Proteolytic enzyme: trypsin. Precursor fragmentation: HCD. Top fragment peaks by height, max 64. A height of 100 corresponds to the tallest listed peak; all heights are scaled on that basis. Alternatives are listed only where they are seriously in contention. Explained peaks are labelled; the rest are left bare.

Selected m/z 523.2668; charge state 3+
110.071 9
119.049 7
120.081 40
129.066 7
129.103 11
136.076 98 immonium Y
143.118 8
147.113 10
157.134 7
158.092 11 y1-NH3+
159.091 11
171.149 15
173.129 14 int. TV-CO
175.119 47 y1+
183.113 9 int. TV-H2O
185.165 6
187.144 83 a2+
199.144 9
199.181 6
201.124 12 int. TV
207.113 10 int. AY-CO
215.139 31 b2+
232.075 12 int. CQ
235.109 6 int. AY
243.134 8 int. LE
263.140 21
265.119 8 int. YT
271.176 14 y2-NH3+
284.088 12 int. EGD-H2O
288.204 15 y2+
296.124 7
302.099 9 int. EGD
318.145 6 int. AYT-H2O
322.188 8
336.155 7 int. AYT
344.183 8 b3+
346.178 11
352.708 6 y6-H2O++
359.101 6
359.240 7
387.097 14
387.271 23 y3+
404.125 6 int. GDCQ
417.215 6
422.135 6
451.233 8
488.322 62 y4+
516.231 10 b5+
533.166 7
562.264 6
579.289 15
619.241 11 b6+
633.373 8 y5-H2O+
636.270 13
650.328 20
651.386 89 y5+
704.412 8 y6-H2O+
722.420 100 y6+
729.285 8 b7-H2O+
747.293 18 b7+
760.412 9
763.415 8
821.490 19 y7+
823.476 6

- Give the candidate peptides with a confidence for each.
  TLEGDCQVAYTVIR
Probability: 0.99

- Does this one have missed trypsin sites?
  There are none.

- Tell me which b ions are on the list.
  b2, b3, b5, b6 and b7.

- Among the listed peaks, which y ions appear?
  y1, y2, y3, y4, y5, y6 and y7.